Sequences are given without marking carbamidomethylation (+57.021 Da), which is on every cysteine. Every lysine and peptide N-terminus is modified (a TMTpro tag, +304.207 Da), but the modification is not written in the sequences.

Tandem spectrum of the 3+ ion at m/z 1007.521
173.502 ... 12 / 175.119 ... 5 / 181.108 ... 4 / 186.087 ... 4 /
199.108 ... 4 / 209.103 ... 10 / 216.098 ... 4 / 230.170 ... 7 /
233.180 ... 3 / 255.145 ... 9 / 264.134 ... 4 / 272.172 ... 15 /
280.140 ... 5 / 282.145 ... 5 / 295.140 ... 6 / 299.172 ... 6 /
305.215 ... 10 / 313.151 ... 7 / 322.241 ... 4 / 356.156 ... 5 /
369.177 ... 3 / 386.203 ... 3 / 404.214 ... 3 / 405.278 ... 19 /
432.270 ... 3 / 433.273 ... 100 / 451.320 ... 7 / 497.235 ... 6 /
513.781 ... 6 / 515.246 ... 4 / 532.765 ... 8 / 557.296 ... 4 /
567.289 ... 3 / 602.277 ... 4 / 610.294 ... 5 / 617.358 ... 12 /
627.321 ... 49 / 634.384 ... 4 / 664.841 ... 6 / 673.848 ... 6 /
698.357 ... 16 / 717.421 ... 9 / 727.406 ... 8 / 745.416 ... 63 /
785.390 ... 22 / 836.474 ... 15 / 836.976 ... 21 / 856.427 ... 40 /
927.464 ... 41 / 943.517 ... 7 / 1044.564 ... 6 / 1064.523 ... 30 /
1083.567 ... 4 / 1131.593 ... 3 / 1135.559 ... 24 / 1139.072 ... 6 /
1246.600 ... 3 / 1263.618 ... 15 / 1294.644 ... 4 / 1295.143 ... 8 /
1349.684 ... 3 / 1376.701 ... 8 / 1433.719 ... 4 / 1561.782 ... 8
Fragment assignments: 175.12 is y1, 272.17 is y2, 627.32 is y6, 698.36 is y7, 785.39 is y8, 856.43 is y9, 927.46 is y10, 1064.52 is y11, 532.77 is y11++, 1135.56 is y12, 1263.62 is y13, 1376.70 is y14, 1561.78 is y16, 1294.64 is y26++, 433.27 is b1, 617.36 is b3, 745.42 is b4, 943.52 is b6, 1044.56 is b7, 1131.59 is b8, 255.15 is y2-NH3, 610.29 is y6-NH3, 1246.60 is y13-NH3, 727.41 is b4-H2O, 405.28 is a1, 717.42 is a4, 181.11 is AH-CO internal, 186.09 is GQ internal, 199.11 is PT internal, 209.10 is AH internal, 216.10 is SQ internal, 280.14 is AHA internal, 295.14 is PSQ-H2O internal, 299.17 is LGQ internal, 313.15 is PSQ internal, 356.16 is PGSN internal, 386.20 is QSLG internal, 515.25 is PTTSQ internal, 602.28 is PTTSQS internal, 305.22 is whole tag, 1295.14 is y26++ isotope
Peptide call: QPSQPTTSQSLGQLQAHAASAPGSNPR [0.99]
Formula: C120[13C]7H207N39[15N]2O44
Theoretical neutral mass: 3019.5396 Da
Matched intensity: 82%
Cleavages seen: 18 of 26
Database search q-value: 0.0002
Measured neutral mass: 3019.541 Da
Residues the ladder does not order: P2-S3, P5-T6, Q9-L11, G12-Q13, P22-N25

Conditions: The biological material was derived from Rattus norvegicus. Experimental condition: material: whole brain. Enzymatic digestion was performed using trypsin. Instrument: Orbitrap Fusion (fragmentation by HCD).